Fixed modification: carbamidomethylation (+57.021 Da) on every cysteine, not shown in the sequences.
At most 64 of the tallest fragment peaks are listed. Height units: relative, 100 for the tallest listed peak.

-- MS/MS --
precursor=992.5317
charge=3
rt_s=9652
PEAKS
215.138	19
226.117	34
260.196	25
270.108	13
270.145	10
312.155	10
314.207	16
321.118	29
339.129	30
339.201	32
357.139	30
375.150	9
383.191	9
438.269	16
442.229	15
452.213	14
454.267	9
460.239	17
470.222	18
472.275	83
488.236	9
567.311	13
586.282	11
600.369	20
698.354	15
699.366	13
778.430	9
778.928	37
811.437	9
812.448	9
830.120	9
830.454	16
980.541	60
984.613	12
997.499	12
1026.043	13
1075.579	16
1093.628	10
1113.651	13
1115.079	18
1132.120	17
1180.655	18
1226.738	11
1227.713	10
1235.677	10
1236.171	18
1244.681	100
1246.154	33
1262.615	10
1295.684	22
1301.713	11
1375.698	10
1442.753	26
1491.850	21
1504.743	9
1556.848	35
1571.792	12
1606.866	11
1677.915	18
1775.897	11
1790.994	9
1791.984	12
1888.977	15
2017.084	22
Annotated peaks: y(22)^2+ = 1244.681, y(4) = 472.275, internal PQ = 226.117, internal LPQ = 339.201, b(4)-H2O = 357.139, y(2) = 260.196, y(13) = 1491.850, y(5) = 600.369, y(15) = 1677.915, y(22)-NH3^2+ = 1236.171, b(5)-H2O = 470.222, y(20)^2+ = 1132.120, a(5) = 460.239, y(15)-H2O^2+ = 830.454, internal PQLV = 438.269, y(19)^2+ = 1075.579, internal PQLVEM = 698.354, y(18)^2+ = 1026.043, internal PQLVE = 567.311, y(10) = 1113.651, b(3)-H2O = 270.108, y(9) = 984.613, y(16) 13C = 1791.984, y(14) = 1606.866, y(11) = 1226.738, y(22)-H2O^2+ = 1235.677, b(4) = 375.150, y(4)-H2O = 454.267, b(5) = 488.236, y(16) = 1790.994
Top candidate: EASSLPQLVEMIADHQIETGLLKPDLK
P(correct): 99%
Competing matches: nothing close
Share of listed intensity explained: 52%
Cleavages seen: 15 of 26
Taxon: Mus musculus
Measured neutral mass: 2974.573 Da
Residues whose order the peaks leave open: E1-S4, P6-Q7, E10-M11, H15-Q16, T19-L22, P24-D25, L26-K27

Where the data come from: Derived from Mus musculus. Sample details: genotype: wild type. The sample was digested using trypsin. The peptide ions were fragmented by HCD; the mass spectrometer was Q Exactive Plus.